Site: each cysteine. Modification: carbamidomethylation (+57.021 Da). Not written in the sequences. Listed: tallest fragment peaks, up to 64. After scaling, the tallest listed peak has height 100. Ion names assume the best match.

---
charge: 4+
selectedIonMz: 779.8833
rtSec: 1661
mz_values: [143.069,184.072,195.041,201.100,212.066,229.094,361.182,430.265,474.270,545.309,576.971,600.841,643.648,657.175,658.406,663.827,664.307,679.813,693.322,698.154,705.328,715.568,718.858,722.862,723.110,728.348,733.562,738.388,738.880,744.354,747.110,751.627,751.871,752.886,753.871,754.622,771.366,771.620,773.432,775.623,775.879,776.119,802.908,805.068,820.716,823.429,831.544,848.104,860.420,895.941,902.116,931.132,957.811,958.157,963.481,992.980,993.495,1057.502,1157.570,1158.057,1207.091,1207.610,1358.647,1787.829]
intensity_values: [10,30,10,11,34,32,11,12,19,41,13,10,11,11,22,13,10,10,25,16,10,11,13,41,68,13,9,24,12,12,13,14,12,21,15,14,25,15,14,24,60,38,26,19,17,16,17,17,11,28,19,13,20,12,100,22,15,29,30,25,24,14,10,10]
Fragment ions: 201.10 is a2, 212.07 is b2-NH3, 229.09 is b2, 361.18 is y3, 474.27 is y4, 545.31 is y5, 663.83 is b12^2, 705.33 is y19^3, 722.86 is y26^4, 723.11 is y26^4+i, 738.39 is y13^2, 775.62 is precursor-NH3^4, 775.88 is precursor-NH3^4+i, 802.91 is y14^2, 805.07 is y22^3, 860.42 is y15^2, 895.94 is y16^2, 902.12 is y24^3, 931.13 is y25^3, 963.48 is y26^3, 992.98 is y18^2, 1057.50 is y19^2, 1157.57 is y21^2, 1207.09 is y22^2
Top hit: NNPSYKVTVEGHADERGTPEYNIALGER
Probability correct: 99%
Modifications: none
Molecular formula: C133H206N40O47
Monoisotopic mass: 3115.4959 Da
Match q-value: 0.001

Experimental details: For digestion, trypsin was used. Precursors were fragmented using HCD; instrument: LTQ Orbitrap Elite.